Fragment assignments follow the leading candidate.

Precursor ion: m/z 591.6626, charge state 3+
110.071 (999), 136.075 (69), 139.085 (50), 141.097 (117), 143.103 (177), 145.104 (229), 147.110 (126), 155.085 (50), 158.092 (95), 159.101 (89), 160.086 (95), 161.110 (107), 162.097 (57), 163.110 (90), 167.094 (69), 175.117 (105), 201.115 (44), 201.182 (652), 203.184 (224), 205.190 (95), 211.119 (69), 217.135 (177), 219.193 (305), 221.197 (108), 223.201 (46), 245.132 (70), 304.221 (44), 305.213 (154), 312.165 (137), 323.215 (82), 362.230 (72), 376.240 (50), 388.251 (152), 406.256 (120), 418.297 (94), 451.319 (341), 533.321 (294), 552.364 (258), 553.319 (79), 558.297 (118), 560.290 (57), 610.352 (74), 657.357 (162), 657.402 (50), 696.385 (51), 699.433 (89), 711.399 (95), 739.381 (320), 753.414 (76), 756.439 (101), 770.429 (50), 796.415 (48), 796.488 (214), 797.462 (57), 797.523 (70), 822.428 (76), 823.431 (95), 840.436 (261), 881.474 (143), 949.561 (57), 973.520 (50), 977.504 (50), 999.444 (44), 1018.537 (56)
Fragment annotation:
  110.071 immonium H
  305.213 intact tag
  406.256 b1
  451.319 y1
  552.364 y2
  553.319 b2
  610.352 b3
  699.433 y3
  711.399 a4
  739.381 b4
  796.488 y4
  822.428 b5-H2O
  840.436 b5
  977.504 b6
Peptide: (itraq8)-TFGETHPFTK(itraq8)
P(correct): 99%
Close rivals: none
Modified residues: an iTRAQ 8-plex tag on the N-terminus and an iTRAQ 8-plex tag on K10
Molecular formula: C68[13C]14H125N19[15N]2O22
Mass error: -3.3 ppm
Matched intensity: 36%
Bonds covered: 9 of 9
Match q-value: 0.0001
Protein match: Leukotriene A-4 hydrolase (LTA4H, P09960)
Species: Homo sapiens
Order not fixed by the main ion series: none

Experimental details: Source organism: Homo sapiens. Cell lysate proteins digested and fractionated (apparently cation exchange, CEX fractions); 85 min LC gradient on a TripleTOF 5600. Protease used: trypsin. Acquisition was done on TripleTOF 5600.